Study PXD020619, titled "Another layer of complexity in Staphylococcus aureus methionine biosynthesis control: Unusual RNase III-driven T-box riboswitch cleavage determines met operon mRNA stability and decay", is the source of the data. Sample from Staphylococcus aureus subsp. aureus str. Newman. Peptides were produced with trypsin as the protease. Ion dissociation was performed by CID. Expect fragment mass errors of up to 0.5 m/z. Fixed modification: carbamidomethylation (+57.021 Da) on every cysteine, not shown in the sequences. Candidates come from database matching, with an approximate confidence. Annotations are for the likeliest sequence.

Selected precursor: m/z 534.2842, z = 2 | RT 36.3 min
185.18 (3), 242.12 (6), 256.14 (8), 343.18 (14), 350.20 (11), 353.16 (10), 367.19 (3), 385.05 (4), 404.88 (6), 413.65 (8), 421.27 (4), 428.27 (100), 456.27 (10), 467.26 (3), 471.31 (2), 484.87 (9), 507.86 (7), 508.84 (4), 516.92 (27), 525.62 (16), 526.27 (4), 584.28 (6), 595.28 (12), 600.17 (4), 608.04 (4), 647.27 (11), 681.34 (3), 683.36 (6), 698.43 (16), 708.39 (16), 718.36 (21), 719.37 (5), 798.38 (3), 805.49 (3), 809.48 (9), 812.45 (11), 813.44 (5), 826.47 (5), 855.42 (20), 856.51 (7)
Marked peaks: 428.27 (y7++) | 718.36 (y6) | 855.42 (y7) | 525.62 (p-H2O++) | 812.45 (b7) | 350.20 (b3) | 647.27 (y5) | 484.87 (y8++) | 256.14 (y2) | 856.51 (y7 isotope) | 683.36 (b6) | 719.37 (y6 isotope) | 813.44 (b7 isotope) | 421.27 (b4) | 185.18 (a2) | 367.19 (y3-H2O)
Peptide: VIHAFDETK[Label:13C(6)15N(2)] - 0.99
Molecular formula: C42[13C]6H74N10[15N]2O15 | Intensity explained: 57% | Observed mass: 1066.554 Da